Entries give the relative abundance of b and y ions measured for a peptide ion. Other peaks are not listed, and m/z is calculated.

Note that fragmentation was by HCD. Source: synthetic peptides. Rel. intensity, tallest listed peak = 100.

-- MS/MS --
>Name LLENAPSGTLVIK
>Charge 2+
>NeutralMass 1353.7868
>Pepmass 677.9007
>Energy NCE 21
# Peak m/z	height	label
147.113	6.0	y1
227.175	23.0	b2
260.197	7.0	y2
356.218	11.0	b3
359.265	2.0	y3
407.755	7.0	y8²⁺
443.274	1.0	y9²⁺
470.261	7.0	b4
472.349	1.0	y4
541.298	40.0	b5
564.817	18.0	y11²⁺
621.359	7.0	y12²⁺
630.419	4.0	y6
717.451	3.0	y7
725.383	1.0	b7
814.503	100.0	y8
885.540	12.0	y9
999.583	19.0	y10
1095.604	3.0	b11
1128.626	21.0	y11
1208.688	3.0	b12

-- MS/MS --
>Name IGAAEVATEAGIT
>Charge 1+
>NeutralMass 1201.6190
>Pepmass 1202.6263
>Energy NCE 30
# Peak m/z	height	label
171.113	21.6	b2
242.150	28.4	b3
313.187	51.4	b4
442.230	100.0	b5
541.298	71.6	b6
612.335	50.0	b7
842.425	48.7	b9
913.463	27.0	b10
970.484	67.6	b11

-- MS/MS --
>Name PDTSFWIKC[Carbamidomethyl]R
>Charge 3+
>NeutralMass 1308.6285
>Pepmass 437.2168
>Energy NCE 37
# Peak m/z	height	label
175.119	38.0	y1
213.087	24.0	b2
232.126	1.0	y3²⁺
288.668	2.0	y4²⁺
314.135	16.0	b3
335.150	41.0	y2
381.708	12.0	y5²⁺
401.167	7.0	b4
455.242	7.0	y6²⁺
463.245	100.0	y3
498.758	5.0	y7²⁺
548.235	3.0	b5
576.329	95.0	y4
762.408	60.0	y5
909.476	18.0	y6
996.508	14.0	y7

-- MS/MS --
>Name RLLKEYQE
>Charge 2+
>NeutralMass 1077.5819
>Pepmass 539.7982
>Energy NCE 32
# Peak m/z	height	label
148.060	13.0	y1
270.192	15.0	b2
276.119	27.0	y2
320.711	13.0	b5²⁺
383.277	95.0	b3
402.242	33.0	b6²⁺
439.182	9.0	y3
466.272	31.0	b7²⁺
511.371	55.0	b4
640.414	100.0	b5
696.320	7.0	y5
803.477	55.0	b6
809.404	4.0	y6
931.536	11.0	b7

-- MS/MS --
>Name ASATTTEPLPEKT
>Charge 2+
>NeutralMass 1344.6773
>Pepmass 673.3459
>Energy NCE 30
# Peak m/z	height	label
120.066	1.0	y1
159.076	14.0	b2
230.114	4.0	b3
248.160	24.0	y2
331.161	14.0	b4
377.203	4.0	y3
432.209	3.0	b5
474.256	100.0	y4
508.269	1.0	y9²⁺
533.257	2.0	b6
558.793	2.0	y10²⁺
587.340	3.0	y5
662.299	4.0	b7
684.393	53.0	y6
759.352	1.0	b8
813.435	11.0	y7
872.436	4.0	b9
914.483	27.0	y8
1015.531	29.0	y9
1116.578	19.0	y10
1187.615	8.0	y11
1274.647	1.0	y12

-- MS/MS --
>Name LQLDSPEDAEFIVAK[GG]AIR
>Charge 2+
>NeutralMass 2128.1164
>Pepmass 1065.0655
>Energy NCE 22
# Peak m/z	height	label
175.119	27.0	y1
242.150	65.0	b2
288.203	12.0	y2
355.234	18.0	b3
359.240	24.0	y3
470.261	30.0	b4
557.293	61.0	b5
601.378	19.0	y4
672.415	72.0	y5
771.484	53.0	y6
783.388	16.0	b7
786.923	26.0	y13²⁺
830.439	33.0	y14²⁺
884.568	32.0	y7
887.952	14.0	y15²⁺
898.415	27.0	b8
944.494	100.0	y16²⁺
1008.523	29.0	y17²⁺
1031.636	45.0	y8
1098.495	15.0	b10
1160.679	28.0	y9
1231.716	27.0	y10
1245.563	15.0	b11
1346.743	16.0	y11
1358.647	17.0	b12
1457.716	13.0	b13
1572.838	87.0	y13
1659.870	20.0	y14

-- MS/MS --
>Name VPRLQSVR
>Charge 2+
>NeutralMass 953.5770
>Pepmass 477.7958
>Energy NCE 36
# Peak m/z	height	label
175.119	100.0	y1
197.128	5.0	b2
274.187	6.0	y2
341.206	4.0	b6²⁺
353.230	9.0	b3
361.219	12.0	y3
379.735	9.0	y6²⁺
428.262	47.0	y7²⁺
466.314	2.0	b4
489.278	19.0	y4
594.372	12.0	b5
602.362	64.0	y5
681.404	39.0	b6
780.473	17.0	b7
855.516	6.0	y7

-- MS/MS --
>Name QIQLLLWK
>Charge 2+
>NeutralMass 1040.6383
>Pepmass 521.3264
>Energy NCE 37
# Peak m/z	height	label
147.113	47.5	y1
242.150	31.3	b2
333.192	100.0	y2
370.208	4.0	b3
446.276	40.4	y3
483.293	3.0	b4
559.360	27.3	y4
672.444	18.2	y5
800.503	13.1	y6
913.587	2.0	y7

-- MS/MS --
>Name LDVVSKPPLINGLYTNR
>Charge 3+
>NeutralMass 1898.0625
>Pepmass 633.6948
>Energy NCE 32
# Peak m/z	height	label
175.119	3.0	y1
229.118	28.0	b2
289.162	2.0	y2
328.187	18.0	b3
390.210	8.0	y3
427.255	3.0	b4
514.287	2.0	b5
553.273	24.0	y4
580.825	5.0	y10²⁺
629.351	100.0	y11²⁺
642.382	2.0	b6
666.357	5.0	y5
693.399	7.0	y12²⁺
723.378	16.0	y6
736.915	8.0	y13²⁺
786.449	8.0	y14²⁺
835.983	5.0	y15²⁺
836.488	5.0	b8
837.421	24.0	y7
893.497	3.0	y16²⁺
949.572	6.0	b9
950.505	7.0	y8
1062.656	1.0	b10
1063.589	2.0	y9
1160.642	9.0	y10
1257.695	26.0	y11

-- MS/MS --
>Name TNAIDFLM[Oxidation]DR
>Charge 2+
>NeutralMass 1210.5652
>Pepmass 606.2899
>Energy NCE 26
# Peak m/z	height	label
175.119	3.0	y1
216.098	50.0	b2
287.135	65.0	b3
290.146	3.0	y2
400.219	8.0	b4
437.181	8.0	y3
463.226	1.0	y7²⁺
498.745	2.0	y8²⁺
515.246	4.0	b5
550.265	14.0	y4
555.766	2.0	y9²⁺
662.314	2.0	b6
697.334	24.0	y5
812.361	100.0	y6
925.445	42.0	y7
996.482	44.0	y8
1110.525	1.0	y9

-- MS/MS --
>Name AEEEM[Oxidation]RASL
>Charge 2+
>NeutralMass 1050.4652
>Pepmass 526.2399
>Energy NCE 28
# Peak m/z	height	label
132.102	16.0	y1
201.087	64.0	b2
219.134	24.0	y2
330.130	11.0	b3
381.658	5.0	b6²⁺
417.177	9.0	b7²⁺
426.200	8.0	y7²⁺
446.272	9.0	y4
460.693	7.0	b8²⁺
490.721	6.0	y8²⁺
593.308	22.0	y5
722.350	37.0	y6
762.309	7.0	b6
833.346	29.0	b7
851.393	100.0	y7
920.378	16.0	b8
980.435	3.0	y8

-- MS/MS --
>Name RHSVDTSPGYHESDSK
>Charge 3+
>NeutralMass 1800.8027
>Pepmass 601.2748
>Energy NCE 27
# Peak m/z	height	label
147.113	3.6	y1
234.145	64.3	y2
298.151	3.6	b5²⁺
348.675	7.1	b6²⁺
351.656	7.1	y6²⁺
392.191	7.1	b7²⁺
469.228	3.6	b9²⁺
510.225	53.6	y9²⁺
553.741	3.6	y10²⁺
565.246	7.1	y5
604.265	7.1	y11²⁺
619.289	7.1	b11²⁺
683.810	7.1	b12²⁺
696.342	7.1	b6
702.305	10.7	y6
783.374	28.6	b7
784.840	100.0	b14²⁺
828.356	7.1	b15²⁺
922.390	7.1	y8
937.449	7.1	b9
1019.443	17.9	y9
1100.512	7.1	b10